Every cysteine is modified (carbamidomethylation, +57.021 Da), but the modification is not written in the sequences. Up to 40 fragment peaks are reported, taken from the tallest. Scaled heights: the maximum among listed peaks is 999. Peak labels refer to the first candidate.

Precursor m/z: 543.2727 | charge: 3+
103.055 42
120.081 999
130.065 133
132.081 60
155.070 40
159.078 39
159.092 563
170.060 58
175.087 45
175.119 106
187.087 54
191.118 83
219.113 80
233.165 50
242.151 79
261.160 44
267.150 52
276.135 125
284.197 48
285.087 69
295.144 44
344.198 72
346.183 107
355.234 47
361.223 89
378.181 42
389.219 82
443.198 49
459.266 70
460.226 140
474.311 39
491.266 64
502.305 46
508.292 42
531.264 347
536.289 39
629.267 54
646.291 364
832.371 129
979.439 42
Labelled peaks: y1 +R (175.119), y3 +GN (346.183), y4 +N (460.226), y5 +A (531.264), y6 +D (646.291), y7 +W (832.371), y8 +F (979.439), b2 +FA (219.113), b3 +G (276.135), b4 +L (389.219), b5 +L (502.305), y4-NH3 (443.198), y6-NH3 (629.267), a2 (191.118), a4 (361.223), a5 (474.311), LF-CO internal (233.165), AGL internal (242.151), LF internal (261.160), FF-CO internal (267.150), GLL internal (284.197), FF internal (295.144), AGLL internal (355.234), immonium F (120.081), immonium W (159.092)
Proposed peptide: FAGLLFFWDANGNR
How sure: 0.99
Other candidates: none in contention
PTMs: none; Explained intensity: 81%; Backbone bonds with an ion: 11 of 13; Order not fixed by the main ion series: F1-A2, G12-N13

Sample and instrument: The sample analysed here came from Methylomonas sp. Sample details: strain: DH-1; material: cells; medium: nitrate mineral salts medium with 20% methane. The enzyme used for digestion was trypsin. The instrument in this experiment was Q Exactive Plus; ions were fragmented by HCD.